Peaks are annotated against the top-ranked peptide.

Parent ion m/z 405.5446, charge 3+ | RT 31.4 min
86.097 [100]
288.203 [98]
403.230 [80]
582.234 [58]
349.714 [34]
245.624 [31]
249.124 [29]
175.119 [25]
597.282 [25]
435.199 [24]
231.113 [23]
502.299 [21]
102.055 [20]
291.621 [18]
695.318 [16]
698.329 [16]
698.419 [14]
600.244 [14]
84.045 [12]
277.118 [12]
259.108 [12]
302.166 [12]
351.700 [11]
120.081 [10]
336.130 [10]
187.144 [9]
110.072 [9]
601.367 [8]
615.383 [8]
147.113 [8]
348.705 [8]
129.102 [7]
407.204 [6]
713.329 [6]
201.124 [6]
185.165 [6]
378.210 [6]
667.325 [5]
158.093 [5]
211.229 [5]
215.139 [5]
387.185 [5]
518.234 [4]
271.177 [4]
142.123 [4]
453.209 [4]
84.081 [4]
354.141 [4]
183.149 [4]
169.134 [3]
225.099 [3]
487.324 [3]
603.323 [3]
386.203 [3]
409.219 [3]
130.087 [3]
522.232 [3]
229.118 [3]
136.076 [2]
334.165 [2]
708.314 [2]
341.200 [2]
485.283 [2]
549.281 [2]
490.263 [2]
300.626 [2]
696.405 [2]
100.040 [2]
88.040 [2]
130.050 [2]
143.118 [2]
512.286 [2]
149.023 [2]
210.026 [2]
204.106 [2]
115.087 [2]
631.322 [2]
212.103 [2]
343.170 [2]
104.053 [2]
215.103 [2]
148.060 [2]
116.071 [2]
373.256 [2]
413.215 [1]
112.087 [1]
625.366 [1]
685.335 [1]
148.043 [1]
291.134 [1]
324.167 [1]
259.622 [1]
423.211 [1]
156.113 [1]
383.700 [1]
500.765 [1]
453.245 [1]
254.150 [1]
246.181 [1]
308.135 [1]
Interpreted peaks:
ion	m/z
E-H2O immonium	84.045
L/I immonium	86.097
D immonium	88.040
a1	102.055
M immonium	104.053
H immonium	110.072
R-NH3 immonium	112.087
y1-NH3	158.093
y1	175.119
internal-DL-CO	201.124
internal-VD	215.103
internal-SH	225.099
internal-DL	229.118
y2-NH3	271.177
y2	288.203
b5-H2O++	291.621
b5++	300.626
internal-SHV	324.167
b3-H2O	336.130
b3	354.141
y3-NH3	386.203
y3	403.230
b4-H2O	435.199
b4	453.209
y4	502.299
b5-H2O	582.234
b5	600.244
y5	615.383
a6	685.335
b6-H2O	695.318
y6-CH4SO	698.419
b6	713.329
Ranking:
#1 ESHVM[Oxidation]LVDLR (99%)
Modified residues: oxidation on M5; Elemental formula: C51H87N15O17S; Theoretical neutral mass: 1213.6125 Da; Mass error: -0.4 ppm; Backbone bonds with an ion: 7 of 9; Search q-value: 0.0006; Measured neutral mass: 1213.612 Da

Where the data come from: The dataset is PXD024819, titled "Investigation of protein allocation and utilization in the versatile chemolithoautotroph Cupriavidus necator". The sample was taken from Cupriavidus necator H16. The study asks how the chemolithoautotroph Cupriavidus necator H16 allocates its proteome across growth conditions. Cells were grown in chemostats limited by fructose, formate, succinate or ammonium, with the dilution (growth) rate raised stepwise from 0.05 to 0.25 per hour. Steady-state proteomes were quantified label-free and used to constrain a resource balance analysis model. Sample details: strain: H16 (DSM 428); genome: GCA_000009285.2; material: whole cells; setting: chemostat steady state; medium: minimal medium, ammonium limitation (fructose carbon source); dilution rate: 0.20 per hour. Proteins were proteolysed with trypsin. Which instrument and fragmentation? Q Exactive HF and HCD.